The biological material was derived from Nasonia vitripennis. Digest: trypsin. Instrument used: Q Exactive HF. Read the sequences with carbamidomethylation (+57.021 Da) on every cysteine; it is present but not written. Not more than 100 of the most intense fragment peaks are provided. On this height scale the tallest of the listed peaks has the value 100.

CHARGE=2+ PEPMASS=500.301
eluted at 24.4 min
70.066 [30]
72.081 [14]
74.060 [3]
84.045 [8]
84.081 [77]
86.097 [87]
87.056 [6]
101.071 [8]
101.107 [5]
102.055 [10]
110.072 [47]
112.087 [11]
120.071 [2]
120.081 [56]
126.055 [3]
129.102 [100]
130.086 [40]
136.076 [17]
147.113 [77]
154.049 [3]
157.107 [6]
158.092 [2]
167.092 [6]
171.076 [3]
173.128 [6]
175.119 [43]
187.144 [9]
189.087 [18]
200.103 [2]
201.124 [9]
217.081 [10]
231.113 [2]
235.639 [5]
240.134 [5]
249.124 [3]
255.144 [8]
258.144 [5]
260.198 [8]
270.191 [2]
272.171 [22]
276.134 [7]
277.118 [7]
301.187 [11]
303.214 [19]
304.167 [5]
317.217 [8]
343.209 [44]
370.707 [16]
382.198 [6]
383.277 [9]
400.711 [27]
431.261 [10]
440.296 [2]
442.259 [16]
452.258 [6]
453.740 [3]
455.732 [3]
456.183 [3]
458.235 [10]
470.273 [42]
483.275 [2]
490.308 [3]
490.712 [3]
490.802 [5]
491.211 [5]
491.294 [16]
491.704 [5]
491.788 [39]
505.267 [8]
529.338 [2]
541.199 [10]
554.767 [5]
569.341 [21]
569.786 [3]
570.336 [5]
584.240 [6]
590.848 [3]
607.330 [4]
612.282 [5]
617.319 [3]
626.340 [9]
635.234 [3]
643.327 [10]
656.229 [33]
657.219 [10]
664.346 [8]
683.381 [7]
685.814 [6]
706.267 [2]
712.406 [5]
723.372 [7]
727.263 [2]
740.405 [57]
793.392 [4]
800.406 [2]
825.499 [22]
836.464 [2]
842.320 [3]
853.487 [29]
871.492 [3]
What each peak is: 84.045 Imm-E-H2O; 84.081 Imm-K-NH3; 86.097 Imm-L/I; 87.056 Imm-N; 101.107 Imm-K; 102.055 Imm-E; 112.087 Imm-R-NH3; 129.102 y1-H2O; 130.086 y1-NH3; 147.113 y1; 260.198 y2; 270.191 b2; 317.217 y3; 370.707 b7 2+; 383.277 b3; 431.261 y4; 440.296 b4; 491.294 prec-H2O 2+; 491.788 prec-NH3 2+; 569.341 b5; 617.319 y6; 683.381 b6; 712.406 y7-H2O; 723.372 b7-NH3; 740.405 b7; 825.499 a8; 836.464 b8-NH3; 853.487 b8
Candidate: RLIGENGLK 99%
Modifications: none | Molecular formula: C43H78N14O13 | Calculated mass: 998.5873 Da | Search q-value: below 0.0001 | From protein: Methionine aminopeptidase 2 (100117535, A0A7M7G2S0) | Stretches of unproven order: R1-L2